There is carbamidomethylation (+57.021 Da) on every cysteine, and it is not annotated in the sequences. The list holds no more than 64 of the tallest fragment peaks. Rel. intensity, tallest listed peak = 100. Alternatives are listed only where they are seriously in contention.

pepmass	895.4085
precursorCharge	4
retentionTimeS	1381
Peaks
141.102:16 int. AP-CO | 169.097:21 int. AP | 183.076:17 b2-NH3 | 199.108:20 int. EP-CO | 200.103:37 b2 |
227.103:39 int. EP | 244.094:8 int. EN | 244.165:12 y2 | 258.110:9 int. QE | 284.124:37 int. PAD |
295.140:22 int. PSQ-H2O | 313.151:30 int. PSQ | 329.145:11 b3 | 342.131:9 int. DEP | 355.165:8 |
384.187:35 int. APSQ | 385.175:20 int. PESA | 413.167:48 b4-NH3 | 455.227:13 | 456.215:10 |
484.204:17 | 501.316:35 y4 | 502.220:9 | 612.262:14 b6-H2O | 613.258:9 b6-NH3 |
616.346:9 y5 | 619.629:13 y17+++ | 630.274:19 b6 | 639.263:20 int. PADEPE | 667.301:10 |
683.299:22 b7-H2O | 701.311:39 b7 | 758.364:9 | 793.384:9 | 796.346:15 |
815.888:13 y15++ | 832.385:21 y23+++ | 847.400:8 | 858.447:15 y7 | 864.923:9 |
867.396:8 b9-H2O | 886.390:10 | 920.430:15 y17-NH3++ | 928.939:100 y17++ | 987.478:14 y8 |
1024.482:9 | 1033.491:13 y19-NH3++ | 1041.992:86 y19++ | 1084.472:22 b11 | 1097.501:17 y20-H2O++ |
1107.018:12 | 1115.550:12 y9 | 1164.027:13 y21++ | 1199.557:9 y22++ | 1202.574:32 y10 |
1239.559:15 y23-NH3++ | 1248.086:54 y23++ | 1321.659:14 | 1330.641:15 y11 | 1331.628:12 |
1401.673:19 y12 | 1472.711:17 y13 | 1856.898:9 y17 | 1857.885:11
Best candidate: AQETEAAPSQAPADEPEPESAAAQSQENQDTRPK (confident, 99%)
PTMs: none | Elemental formula: C145H228N44O62 | Error: +0.2 ppm | Bonds covered: 20 of 33 | Species: Homo sapiens | Neutral mass: 3577.605 Da

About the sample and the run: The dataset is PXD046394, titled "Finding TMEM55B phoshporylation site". Taxon: Homo sapiens. The sample: strain: U2OS; material: cells; genotype: TMEM55B wild type-GFP expression (adenovirus); extract: GFP pull-down, gel band, chymotrypsin digest. The spectra come from Orbitrap Fusion Lumos, and fragmentation was by HCD.